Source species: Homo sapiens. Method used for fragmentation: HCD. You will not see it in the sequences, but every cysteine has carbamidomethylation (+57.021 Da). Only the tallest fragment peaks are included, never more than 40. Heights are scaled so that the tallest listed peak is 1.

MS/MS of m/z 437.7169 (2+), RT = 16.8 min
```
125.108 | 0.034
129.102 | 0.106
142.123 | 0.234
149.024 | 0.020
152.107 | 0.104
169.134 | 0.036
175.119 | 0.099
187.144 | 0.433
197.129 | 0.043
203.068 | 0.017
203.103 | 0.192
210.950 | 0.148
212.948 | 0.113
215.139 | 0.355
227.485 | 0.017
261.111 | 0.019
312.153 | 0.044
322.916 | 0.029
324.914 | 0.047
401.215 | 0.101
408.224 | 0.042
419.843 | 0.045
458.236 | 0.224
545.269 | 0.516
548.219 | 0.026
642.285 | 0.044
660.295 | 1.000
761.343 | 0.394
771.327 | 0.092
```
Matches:
- LTDSGPER: 0.99
Modifications: none; Molecular formula: C35H59N11O15; Monoisotopic mass: 873.4192 Da; Explained intensity: 71%; From protein: Alpha-taxilin (TXLNA, P40222); Organism: Homo sapiens; Observed mass: 873.419 Da
Ion assignments:
175.119	y1
187.144	a2
197.129	b2-18
203.068	internal DS
215.139	b2
312.153	b3-18
401.215	y3
458.236	y4
545.269	y5
642.285	y6-18
660.295	y6
761.343	y7